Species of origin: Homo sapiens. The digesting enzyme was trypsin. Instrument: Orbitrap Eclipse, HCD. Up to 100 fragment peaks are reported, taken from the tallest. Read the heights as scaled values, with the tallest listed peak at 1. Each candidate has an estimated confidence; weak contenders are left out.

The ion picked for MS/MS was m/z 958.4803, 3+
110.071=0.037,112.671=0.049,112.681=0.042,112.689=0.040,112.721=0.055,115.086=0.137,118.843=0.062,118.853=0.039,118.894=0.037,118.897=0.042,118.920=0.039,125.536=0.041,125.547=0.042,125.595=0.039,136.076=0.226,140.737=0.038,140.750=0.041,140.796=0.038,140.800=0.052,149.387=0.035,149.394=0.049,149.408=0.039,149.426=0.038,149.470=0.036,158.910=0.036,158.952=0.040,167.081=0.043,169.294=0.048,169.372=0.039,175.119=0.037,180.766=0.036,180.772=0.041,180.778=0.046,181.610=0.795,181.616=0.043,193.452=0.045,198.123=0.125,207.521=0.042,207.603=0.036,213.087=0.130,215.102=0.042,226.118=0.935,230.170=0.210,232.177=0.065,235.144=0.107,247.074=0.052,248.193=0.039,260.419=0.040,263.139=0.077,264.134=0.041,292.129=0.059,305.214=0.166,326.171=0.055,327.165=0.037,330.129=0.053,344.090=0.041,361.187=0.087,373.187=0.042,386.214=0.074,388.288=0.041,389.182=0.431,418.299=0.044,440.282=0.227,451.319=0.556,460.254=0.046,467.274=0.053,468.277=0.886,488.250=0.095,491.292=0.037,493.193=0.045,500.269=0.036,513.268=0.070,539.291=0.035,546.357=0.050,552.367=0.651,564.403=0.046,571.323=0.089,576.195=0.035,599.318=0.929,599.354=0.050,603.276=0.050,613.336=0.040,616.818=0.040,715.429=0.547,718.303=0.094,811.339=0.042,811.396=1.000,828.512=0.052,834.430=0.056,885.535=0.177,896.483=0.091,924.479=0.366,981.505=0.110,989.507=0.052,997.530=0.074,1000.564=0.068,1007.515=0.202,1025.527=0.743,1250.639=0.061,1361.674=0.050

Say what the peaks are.
ion	m/z
y1	451.319
y2	552.367
y3	715.429
y4	828.512
y5	885.535
y6	1000.564
b1	468.277
b2	599.318
b4	811.396
b5	924.479
b6	1025.527
b8	1250.639
b6-18	1007.515
a1	440.282
a2	571.323
a5	896.483
a6	997.530
internal PQ-28	198.123
internal PD	213.087
internal VD	215.102
internal PQ	226.118
internal YV-28	235.144
internal DM	247.074
internal YV	263.139
internal QY-28	264.134
internal QY	292.129
internal PDL	326.171
internal TPQ	327.165
internal VDD	330.129
internal PQY	389.182
internal PQYV	488.250
internal YVDD	493.193
internal PQYVD	603.276
internal PQYVDD	718.303
immonium Y	136.076
whole tag	305.214

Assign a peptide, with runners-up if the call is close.
(+304.21)-YMPDLTPQYVDDMDGLYTK(+304.21), probability 99%